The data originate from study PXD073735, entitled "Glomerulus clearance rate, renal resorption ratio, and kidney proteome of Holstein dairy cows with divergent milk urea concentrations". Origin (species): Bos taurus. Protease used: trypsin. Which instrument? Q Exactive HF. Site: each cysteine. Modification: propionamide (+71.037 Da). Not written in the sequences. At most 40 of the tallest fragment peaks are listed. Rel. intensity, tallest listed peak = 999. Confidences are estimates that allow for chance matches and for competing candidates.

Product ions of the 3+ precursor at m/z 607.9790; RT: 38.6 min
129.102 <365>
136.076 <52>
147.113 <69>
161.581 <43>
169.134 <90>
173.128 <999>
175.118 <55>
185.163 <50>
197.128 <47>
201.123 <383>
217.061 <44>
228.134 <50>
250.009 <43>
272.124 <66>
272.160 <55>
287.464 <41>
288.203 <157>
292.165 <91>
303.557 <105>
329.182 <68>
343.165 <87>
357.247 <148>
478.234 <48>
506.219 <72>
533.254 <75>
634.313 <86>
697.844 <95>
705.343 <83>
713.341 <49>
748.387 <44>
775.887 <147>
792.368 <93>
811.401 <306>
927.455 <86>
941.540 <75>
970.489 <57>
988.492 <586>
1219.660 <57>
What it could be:
  SLAGVDYKPVSATGAEEK (confidence 99%)
Modified residues: none; Chemical formula: C79H128N20O29; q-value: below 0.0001; Measured neutral mass: 1820.915 Da; Residues whose order the peaks leave open: S1-L2, D6-K8, P9-V10, A12-T13, G14-E17
Ion assignments: {"173.13": "a2", "988.49": "y10", "201.12": "b2", "129.10": "y1-H2O", "811.40": "y16^2", "775.89": "y15^2", "697.84": "y13^2", "792.37": "y8", "292.17": "int YK", "169.13": "int PV-CO", "705.34": "y7", "533.25": "y5", "147.11": "y1", "329.18": "b4", "272.12": "int GVD", "970.49": "y10-H2O", "272.16": "b3", "136.08": "imm Y", "228.13": "int AGV", "197.13": "int PV"}